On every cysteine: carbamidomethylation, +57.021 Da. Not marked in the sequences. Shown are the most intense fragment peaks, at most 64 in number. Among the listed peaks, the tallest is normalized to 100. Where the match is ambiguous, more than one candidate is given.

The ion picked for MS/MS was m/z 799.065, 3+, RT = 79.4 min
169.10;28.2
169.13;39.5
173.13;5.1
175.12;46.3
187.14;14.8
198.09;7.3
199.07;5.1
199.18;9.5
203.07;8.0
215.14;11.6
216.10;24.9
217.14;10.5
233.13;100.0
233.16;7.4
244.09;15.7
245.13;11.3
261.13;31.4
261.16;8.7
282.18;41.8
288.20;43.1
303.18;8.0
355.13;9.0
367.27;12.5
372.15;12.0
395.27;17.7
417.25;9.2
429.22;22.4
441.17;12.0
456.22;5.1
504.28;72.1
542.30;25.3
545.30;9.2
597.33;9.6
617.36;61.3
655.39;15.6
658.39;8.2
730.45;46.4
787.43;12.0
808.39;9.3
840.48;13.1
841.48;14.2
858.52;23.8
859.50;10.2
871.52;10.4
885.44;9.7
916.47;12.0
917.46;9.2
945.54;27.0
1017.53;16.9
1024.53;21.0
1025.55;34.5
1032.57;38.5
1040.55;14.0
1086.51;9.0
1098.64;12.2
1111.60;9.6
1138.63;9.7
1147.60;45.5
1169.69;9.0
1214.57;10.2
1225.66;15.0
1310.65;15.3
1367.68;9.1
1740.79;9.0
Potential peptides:
  M[Oxidation]IPAIISDNGGYDSSQLISELR, probability 99%
Modifications: oxidation on M1; Calculated monoisotopic mass: 2394.1737 Da; Backbone bonds with an ion: 16 of 21; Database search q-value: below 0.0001; Protein's organism: Dreissena polymorpha; Stretches of unproven order: M1-I2, P3-A4, S7-G10
Assignments: 169.10 [internal PA]; 175.12 [y1+]; 198.09 [internal SQ-H2O]; 203.07 [internal SD]; 216.10 [internal SQ]; 233.13 [a2+]; 261.13 [b2+]; 282.18 [internal IPA]; 288.20 [y2+]; 395.27 [internal IPAI]; 417.25 [y3+]; 429.22 [b4+]; 504.28 [y4+]; 542.30 [b5+]; 617.36 [y5+]; 655.39 [b6+]; 730.45 [y6+]; 841.48 [y7-NH3+]; 858.52 [y7+]; 945.54 [y8+]; 1032.57 [y9+]; 1147.60 [y10+]; 1310.65 [y11+]; 1367.68 [y12+]; 1740.79 [y16+]

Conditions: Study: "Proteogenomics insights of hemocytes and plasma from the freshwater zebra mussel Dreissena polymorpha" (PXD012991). This one is from Dreissena polymorpha. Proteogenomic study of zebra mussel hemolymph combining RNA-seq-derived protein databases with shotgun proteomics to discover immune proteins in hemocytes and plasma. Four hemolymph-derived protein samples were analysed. The protein sample was treated with trypsin for digestion. What were the spectra measured on? Q Exactive.